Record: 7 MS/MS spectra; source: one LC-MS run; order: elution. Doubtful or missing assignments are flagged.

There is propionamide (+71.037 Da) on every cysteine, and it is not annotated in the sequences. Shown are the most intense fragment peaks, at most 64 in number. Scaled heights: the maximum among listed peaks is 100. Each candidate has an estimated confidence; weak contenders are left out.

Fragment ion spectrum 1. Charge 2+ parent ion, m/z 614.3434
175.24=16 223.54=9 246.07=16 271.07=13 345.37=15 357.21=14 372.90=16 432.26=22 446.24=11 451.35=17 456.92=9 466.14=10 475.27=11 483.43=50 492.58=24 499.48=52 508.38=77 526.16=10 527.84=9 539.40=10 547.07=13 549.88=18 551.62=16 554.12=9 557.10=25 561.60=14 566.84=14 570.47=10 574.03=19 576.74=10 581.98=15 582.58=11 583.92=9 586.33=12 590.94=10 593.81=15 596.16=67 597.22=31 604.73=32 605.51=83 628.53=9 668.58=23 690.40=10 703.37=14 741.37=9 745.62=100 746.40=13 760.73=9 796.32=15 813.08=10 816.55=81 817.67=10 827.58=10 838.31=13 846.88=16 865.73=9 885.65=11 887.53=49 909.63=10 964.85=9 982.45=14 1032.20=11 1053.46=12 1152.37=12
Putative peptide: VLQAAQGQSVAR (prob. 99%)
PTMs: none
Precursor error: -0.7 ppm
Intensity explained: 46%
Source protein: Acetyl-CoA acetyltransferase (CPZ25_015195, A0A4V1GMA6)
Interpreted peaks:
175.24=16[y1] 223.54=9[unknown] 246.07=16[y2] 271.07=13[unknown] 345.37=15[y3] 357.21=14[unknown] 372.90=16[unknown] 432.26=22[y4] 446.24=11[unknown] 451.35=17[unknown] 456.92=9[unknown] 466.14=10[unknown] 475.27=11[unknown] 483.43=50[b5] 492.58=24[unknown] 499.48=52[y10-H2O++] 508.38=77[y10++] 526.16=10[unknown] 527.84=9[unknown] 539.40=10[unknown] 547.07=13[unknown] 549.88=18[unknown] 551.62=16[unknown] 554.12=9[unknown] 557.10=25[unknown] 561.60=14[unknown] 566.84=14[unknown] 570.47=10[unknown] 574.03=19[unknown] 576.74=10[unknown] 581.98=15[unknown] 582.58=11[unknown] 583.92=9[unknown] 586.33=12[unknown] 590.94=10[unknown] 593.81=15[unknown] 596.16=67[unknown] 597.22=31[unknown] 604.73=32[unknown] 605.51=83[p-H2O++] 628.53=9[unknown] 668.58=23[b7] 690.40=10[unknown] 703.37=14[unknown] 741.37=9[unknown] 745.62=100[y7] 746.40=13[unknown] 760.73=9[unknown] 796.32=15[unknown] 813.08=10[unknown] 816.55=81[y8] 817.67=10[y8 iso1] 827.58=10[unknown] 838.31=13[unknown] 846.88=16[unknown] 865.73=9[unknown] 885.65=11[unknown] 887.53=49[y9] 909.63=10[unknown] 964.85=9[unknown] 982.45=14[b10] 1032.20=11[unknown] 1053.46=12[unknown] 1152.37=12[unknown]

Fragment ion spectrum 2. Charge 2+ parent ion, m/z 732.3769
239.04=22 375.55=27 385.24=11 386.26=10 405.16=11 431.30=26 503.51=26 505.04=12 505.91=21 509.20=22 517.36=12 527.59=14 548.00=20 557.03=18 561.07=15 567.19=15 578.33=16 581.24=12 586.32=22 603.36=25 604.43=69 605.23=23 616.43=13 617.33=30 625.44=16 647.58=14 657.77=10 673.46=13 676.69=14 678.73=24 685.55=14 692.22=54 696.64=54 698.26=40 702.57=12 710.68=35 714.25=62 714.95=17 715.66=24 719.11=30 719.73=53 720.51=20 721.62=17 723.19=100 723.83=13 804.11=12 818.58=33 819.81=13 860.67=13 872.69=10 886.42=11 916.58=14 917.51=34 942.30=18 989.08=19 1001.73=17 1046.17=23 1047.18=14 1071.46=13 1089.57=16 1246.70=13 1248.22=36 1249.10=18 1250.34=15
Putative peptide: ITESDVVDTERAK with an M+1 precursor (prob. 98%)
PTMs: none
Intensity explained: 27%
Source protein: Glutamate--tRNA ligase (gltX, A0A4P9CEH4)
Interpreted peaks:
239.04=22[unknown] 375.55=27[unknown] 385.24=11[unknown] 386.26=10[unknown] 405.16=11[unknown] 431.30=26[b4] 503.51=26[y4] 505.04=12[unknown] 505.91=21[unknown] 509.20=22[unknown] 517.36=12[unknown] 527.59=14[unknown] 548.00=20[unknown] 557.03=18[unknown] 561.07=15[unknown] 567.19=15[unknown] 578.33=16[unknown] 581.24=12[unknown] 586.32=22[y5-H2O] 603.36=25[unknown] 604.43=69[y5] 605.23=23[unknown] 616.43=13[unknown] 617.33=30[unknown] 625.44=16[unknown] 647.58=14[unknown] 657.77=10[unknown] 673.46=13[unknown] 676.69=14[unknown] 678.73=24[unknown] 685.55=14[unknown] 692.22=54[unknown] 696.64=54[unknown] 698.26=40[unknown] 702.57=12[unknown] 710.68=35[unknown] 714.25=62[unknown] 714.95=17[unknown] 715.66=24[unknown] 719.11=30[unknown] 719.73=53[y6] 720.51=20[unknown] 721.62=17[unknown] 723.19=100[p-H2O++] 723.83=13[unknown] 804.11=12[unknown] 818.58=33[y7] 819.81=13[unknown] 860.67=13[unknown] 872.69=10[unknown] 886.42=11[unknown] 916.58=14[unknown] 917.51=34[y8] 942.30=18[unknown] 989.08=19[unknown] 1001.73=17[unknown] 1046.17=23[unknown] 1047.18=14[unknown] 1071.46=13[b10-H2O] 1089.57=16[b10] 1246.70=13[unknown] 1248.22=36[unknown] 1249.10=18[unknown] 1250.34=15[unknown]

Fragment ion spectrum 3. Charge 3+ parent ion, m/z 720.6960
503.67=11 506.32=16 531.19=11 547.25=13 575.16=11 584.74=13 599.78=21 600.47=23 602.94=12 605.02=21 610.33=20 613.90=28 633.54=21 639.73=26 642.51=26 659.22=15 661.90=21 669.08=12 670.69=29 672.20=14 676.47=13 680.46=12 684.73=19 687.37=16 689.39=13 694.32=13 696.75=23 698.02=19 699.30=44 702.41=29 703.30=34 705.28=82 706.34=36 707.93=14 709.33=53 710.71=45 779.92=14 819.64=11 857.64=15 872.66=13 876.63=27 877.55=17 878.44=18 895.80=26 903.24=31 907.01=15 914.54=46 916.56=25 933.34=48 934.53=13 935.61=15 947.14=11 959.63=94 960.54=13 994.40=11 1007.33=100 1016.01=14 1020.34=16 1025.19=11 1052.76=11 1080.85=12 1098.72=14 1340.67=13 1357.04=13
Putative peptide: LQIGEKTTGGLGAGGNPEM(+15.99)GQK with an M+1 precursor (prob. 90%)
PTMs: oxidation on M19
Intensity explained: 36%
Source protein: Cell division protein FtsZ (ftsZ, A0A2A5T9U2)
Interpreted peaks:
503.67=11[unknown] 506.32=16[unknown] 531.19=11[y11++] 547.25=13[unknown] 575.16=11[unknown] 584.74=13[unknown] 599.78=21[unknown] 600.47=23[unknown] 602.94=12[unknown] 605.02=21[unknown] 610.33=20[unknown] 613.90=28[b13++] 633.54=21[unknown] 639.73=26[unknown] 642.51=26[b14++] 659.22=15[unknown] 661.90=21[unknown] 669.08=12[unknown] 670.69=29[unknown] 672.20=14[unknown] 676.47=13[unknown] 680.46=12[unknown] 684.73=19[unknown] 687.37=16[unknown] 689.39=13[unknown] 694.32=13[unknown] 696.75=23[unknown] 698.02=19[unknown] 699.30=44[unknown] 702.41=29[unknown] 703.30=34[unknown] 705.28=82[y6] 706.34=36[y6 iso1] 707.93=14[unknown] 709.33=53[unknown] 710.71=45[unknown] 779.92=14[unknown] 819.64=11[unknown] 857.64=15[unknown] 872.66=13[unknown] 876.63=27[unknown] 877.55=17[unknown] 878.44=18[unknown] 895.80=26[unknown] 903.24=31[y19++] 907.01=15[unknown] 914.54=46[b19++] 916.56=25[unknown] 933.34=48[y9] 934.53=13[y9 iso1] 935.61=15[unknown] 947.14=11[unknown] 959.63=94[y20++] 960.54=13[unknown] 994.40=11[unknown] 1007.33=100[b21++] 1016.01=14[unknown] 1020.34=16[unknown] 1025.19=11[unknown] 1052.76=11[unknown] 1080.85=12[unknown] 1098.72=14[b11] 1340.67=13[b15] 1357.04=13[unknown]

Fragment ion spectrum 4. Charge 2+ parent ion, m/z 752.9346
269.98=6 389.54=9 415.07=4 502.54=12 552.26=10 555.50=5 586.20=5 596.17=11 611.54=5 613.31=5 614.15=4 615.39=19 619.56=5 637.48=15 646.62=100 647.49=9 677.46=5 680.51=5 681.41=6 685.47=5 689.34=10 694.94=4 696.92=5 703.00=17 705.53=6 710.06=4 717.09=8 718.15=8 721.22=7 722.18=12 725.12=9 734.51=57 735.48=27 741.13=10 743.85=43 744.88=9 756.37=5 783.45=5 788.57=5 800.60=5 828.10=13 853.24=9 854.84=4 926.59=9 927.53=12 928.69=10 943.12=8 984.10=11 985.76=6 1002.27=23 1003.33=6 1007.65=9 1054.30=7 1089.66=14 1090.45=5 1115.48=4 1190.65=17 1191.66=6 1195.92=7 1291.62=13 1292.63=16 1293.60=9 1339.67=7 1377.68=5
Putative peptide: VLTTSCNVLLNKK with an M+1 precursor (prob. 99%)
PTMs: only the fixed ones
Intensity explained: 41%
Source protein: 5,10-methylenetetrahydrofolate reductase (CPZ25_011930, A0A4P9C970)
Interpreted peaks:
269.98=6[unknown] 389.54=9[unknown] 415.07=4[unknown] 502.54=12[y4 or b5] 552.26=10[unknown] 555.50=5[unknown] 586.20=5[unknown] 596.17=11[y10++] 611.54=5[unknown] 613.31=5[unknown] 614.15=4[unknown] 615.39=19[y5] 619.56=5[unknown] 637.48=15[y11-H2O++] 646.62=100[y11++] 647.49=9[unknown] 677.46=5[unknown] 680.51=5[unknown] 681.41=6[unknown] 685.47=5[unknown] 689.34=10[unknown] 694.94=4[unknown] 696.92=5[unknown] 703.00=17[y12++] 705.53=6[unknown] 710.06=4[unknown] 717.09=8[unknown] 718.15=8[unknown] 721.22=7[unknown] 722.18=12[unknown] 725.12=9[unknown] 734.51=57[unknown] 735.48=27[unknown] 741.13=10[unknown] 743.85=43[p-H2O++] 744.88=9[unknown] 756.37=5[unknown] 783.45=5[unknown] 788.57=5[unknown] 800.60=5[unknown] 828.10=13[unknown] 853.24=9[unknown] 854.84=4[unknown] 926.59=9[unknown] 927.53=12[unknown] 928.69=10[unknown] 943.12=8[unknown] 984.10=11[unknown] 985.76=6[unknown] 1002.27=23[b9 or y8] 1003.33=6[unknown] 1007.65=9[unknown] 1054.30=7[unknown] 1089.66=14[y9] 1090.45=5[unknown] 1115.48=4[b10] 1190.65=17[y10] 1191.66=6[y10 iso1] 1195.92=7[unknown] 1291.62=13[y11] 1292.63=16[unknown] 1293.60=9[unknown] 1339.67=7[b12-H2O] 1377.68=5[unknown]

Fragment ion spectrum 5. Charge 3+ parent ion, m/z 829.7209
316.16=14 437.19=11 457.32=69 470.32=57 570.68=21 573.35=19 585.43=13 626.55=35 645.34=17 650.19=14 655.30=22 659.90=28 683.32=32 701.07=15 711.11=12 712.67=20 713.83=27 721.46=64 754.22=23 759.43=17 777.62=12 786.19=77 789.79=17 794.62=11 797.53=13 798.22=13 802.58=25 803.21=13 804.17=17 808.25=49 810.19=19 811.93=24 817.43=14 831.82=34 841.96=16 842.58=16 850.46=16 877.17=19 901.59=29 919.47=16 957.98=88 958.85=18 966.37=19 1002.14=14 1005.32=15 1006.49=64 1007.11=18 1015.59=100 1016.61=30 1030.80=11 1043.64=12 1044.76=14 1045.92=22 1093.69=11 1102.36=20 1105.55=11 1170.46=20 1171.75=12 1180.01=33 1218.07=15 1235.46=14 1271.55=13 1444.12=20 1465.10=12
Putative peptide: KGYM(+15.99)TTVHAYTGDQMTLDGPQR with an M+1 precursor (prob. 75%) or KGYMTTVHAYTGDQM(+15.99)TLDGPQR with an M+1 precursor (prob. 5%) or something else (prob. 20%)
Too few site-determining ions to place the modification firmly.
Interpreted peaks (first sequence):
316.16=14[unknown] 437.19=11[unknown] 457.32=69[y4] 470.32=57[unknown] 570.68=21[unknown] 573.35=19[unknown] 585.43=13[unknown] 626.55=35[b11-H2O++] 645.34=17[unknown] 650.19=14[unknown] 655.30=22[unknown] 659.90=28[y12++] 683.32=32[unknown] 701.07=15[unknown] 711.11=12[unknown] 712.67=20[unknown] 713.83=27[unknown] 721.46=64[b13++] 754.22=23[unknown] 759.43=17[unknown] 777.62=12[unknown] 786.19=77[unknown] 789.79=17[unknown] 794.62=11[unknown] 797.53=13[b7] 798.22=13[unknown] 802.58=25[unknown] 803.21=13[unknown] 804.17=17[unknown] 808.25=49[unknown] 810.19=19[unknown] 811.93=24[unknown] 817.43=14[unknown] 831.82=34[unknown] 841.96=16[b15-H2O++] 842.58=16[unknown] 850.46=16[unknown] 877.17=19[unknown] 901.59=29[b16++] 919.47=16[unknown] 957.98=88[b17++] 958.85=18[unknown] 966.37=19[unknown] 1002.14=14[unknown] 1005.32=15[unknown] 1006.49=64[b18-H2O++] 1007.11=18[unknown] 1015.59=100[b18++] 1016.61=30[unknown] 1030.80=11[unknown] 1043.64=12[unknown] 1044.76=14[unknown] 1045.92=22[unknown] 1093.69=11[unknown] 1102.36=20[unknown] 1105.55=11[unknown] 1170.46=20[unknown] 1171.75=12[unknown] 1180.01=33[y21++] 1218.07=15[unknown] 1235.46=14[unknown] 1271.55=13[unknown] 1444.12=20[unknown] 1465.10=12[unknown]

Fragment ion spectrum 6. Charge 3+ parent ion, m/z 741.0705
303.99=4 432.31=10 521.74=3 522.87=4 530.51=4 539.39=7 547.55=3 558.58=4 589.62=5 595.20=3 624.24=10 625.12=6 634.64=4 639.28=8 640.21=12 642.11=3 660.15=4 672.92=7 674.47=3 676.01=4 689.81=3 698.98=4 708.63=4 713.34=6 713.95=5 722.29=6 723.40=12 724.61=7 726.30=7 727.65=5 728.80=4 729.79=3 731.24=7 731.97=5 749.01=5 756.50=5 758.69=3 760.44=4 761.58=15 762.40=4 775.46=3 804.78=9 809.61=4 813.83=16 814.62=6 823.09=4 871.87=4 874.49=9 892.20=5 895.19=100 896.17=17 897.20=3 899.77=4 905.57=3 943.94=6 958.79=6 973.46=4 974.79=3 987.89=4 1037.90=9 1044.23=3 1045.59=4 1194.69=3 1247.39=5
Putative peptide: GFVKYEPQGAVAVITIDREK with an M+1 precursor (prob. 85%) or something else (prob. 15%)
PTMs: none
Intensity explained: 43%
Source protein: short-chain-enoyl-CoA hydratase (CPZ25_015200, A0A4P9CAJ7)
Interpreted peaks:
303.99=4[unknown] 432.31=10[y3 or b4] 521.74=3[unknown] 522.87=4[unknown] 530.51=4[unknown] 539.39=7[b10++] 547.55=3[unknown] 558.58=4[unknown] 589.62=5[unknown] 595.20=3[unknown] 624.24=10[b12++] 625.12=6[unknown] 634.64=4[unknown] 639.28=8[unknown] 640.21=12[unknown] 642.11=3[unknown] 660.15=4[unknown] 672.92=7[unknown] 674.47=3[unknown] 676.01=4[unknown] 689.81=3[unknown] 698.98=4[unknown] 708.63=4[unknown] 713.34=6[unknown] 713.95=5[unknown] 722.29=6[unknown] 723.40=12[unknown] 724.61=7[unknown] 726.30=7[unknown] 727.65=5[unknown] 728.80=4[unknown] 729.79=3[unknown] 731.24=7[unknown] 731.97=5[unknown] 749.01=5[y14++] 756.50=5[unknown] 758.69=3[unknown] 760.44=4[unknown] 761.58=15[y6] 762.40=4[y6 iso1] 775.46=3[unknown] 804.78=9[y15-H2O++] 809.61=4[unknown] 813.83=16[y15++] 814.62=6[unknown] 823.09=4[unknown] 871.87=4[unknown] 874.49=9[y7] 892.20=5[unknown] 895.19=100[y16++ or b17++] 896.17=17[unknown] 897.20=3[unknown] 899.77=4[unknown] 905.57=3[unknown] 943.94=6[unknown] 958.79=6[unknown] 973.46=4[unknown] 974.79=3[unknown] 987.89=4[unknown] 1037.90=9[b19++] 1044.23=3[unknown] 1045.59=4[unknown] 1194.69=3[unknown] 1247.39=5[unknown]

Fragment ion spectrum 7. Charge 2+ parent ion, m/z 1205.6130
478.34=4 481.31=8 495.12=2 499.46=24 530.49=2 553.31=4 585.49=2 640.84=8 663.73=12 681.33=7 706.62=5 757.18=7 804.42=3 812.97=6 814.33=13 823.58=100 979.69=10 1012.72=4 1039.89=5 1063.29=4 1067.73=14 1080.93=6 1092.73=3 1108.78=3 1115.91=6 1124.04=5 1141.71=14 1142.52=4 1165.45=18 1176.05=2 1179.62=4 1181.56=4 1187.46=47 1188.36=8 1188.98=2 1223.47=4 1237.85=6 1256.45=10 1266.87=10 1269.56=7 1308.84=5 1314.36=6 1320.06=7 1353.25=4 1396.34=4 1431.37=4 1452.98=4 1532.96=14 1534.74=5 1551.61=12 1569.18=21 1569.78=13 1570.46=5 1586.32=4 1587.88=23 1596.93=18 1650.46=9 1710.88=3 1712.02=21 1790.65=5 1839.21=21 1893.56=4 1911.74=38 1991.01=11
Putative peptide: GAGVQGTQN(+0.98)GSVSCIGVPAGVPGGIR (prob. 90%)
PTMs: deamidation on N9
Precursor error: +1.8 ppm
Intensity explained: 42%
Source protein: Propanediol dehydratase large subunit PduC (pduC, A0A4P9C890)
Interpreted peaks:
478.34=4[unknown] 481.31=8[y5-H2O] 495.12=2[unknown] 499.46=24[y5] 530.49=2[unknown] 553.31=4[b7-H2O] 585.49=2[unknown] 640.84=8[unknown] 663.73=12[unknown] 681.33=7[b8-H2O] 706.62=5[unknown] 757.18=7[unknown] 804.42=3[unknown] 812.97=6[unknown] 814.33=13[b9] 823.58=100[y9] 979.69=10[y11] 1012.72=4[unknown] 1039.89=5[unknown] 1063.29=4[unknown] 1067.73=14[unknown] 1080.93=6[unknown] 1092.73=3[y12] 1108.78=3[unknown] 1115.91=6[unknown] 1124.04=5[unknown] 1141.71=14[y24++] 1142.52=4[unknown] 1165.45=18[unknown] 1176.05=2[unknown] 1179.62=4[unknown] 1181.56=4[unknown] 1187.46=47[unknown] 1188.36=8[unknown] 1188.98=2[unknown] 1223.47=4[unknown] 1237.85=6[unknown] 1256.45=10[unknown] 1266.87=10[y13] 1269.56=7[unknown] 1308.84=5[unknown] 1314.36=6[unknown] 1320.06=7[unknown] 1353.25=4[unknown] 1396.34=4[unknown] 1431.37=4[unknown] 1452.98=4[y15] 1532.96=14[unknown] 1534.74=5[unknown] 1551.61=12[unknown] 1569.18=21[unknown] 1569.78=13[b17-H2O] 1570.46=5[unknown] 1586.32=4[unknown] 1587.88=23[b17] 1596.93=18[y17] 1650.46=9[unknown] 1710.88=3[unknown] 1712.02=21[y18] 1790.65=5[unknown] 1839.21=21[unknown] 1893.56=4[unknown] 1911.74=38[unknown] 1991.01=11[b22-H2O]

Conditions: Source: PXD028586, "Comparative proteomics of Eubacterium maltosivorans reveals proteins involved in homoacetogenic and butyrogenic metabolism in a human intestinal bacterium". Species of origin: Eubacterium maltosivorans. Eubacterium maltosivorans, a human intestinal acetogen, was grown on lactate plus acetate, on H2/CO2, or on glucose to find proteins involved in lactate use and in the Wood-Ljungdahl pathway. Cell proteomes from each growth condition (three biological replicates each) were compared. Experimental condition: material: cells; time: late exponential phase. Protease used: trypsin. Acquisition: CID on LTQ Orbitrap. Fragment masses are of low resolution, good to about 0.5 m/z.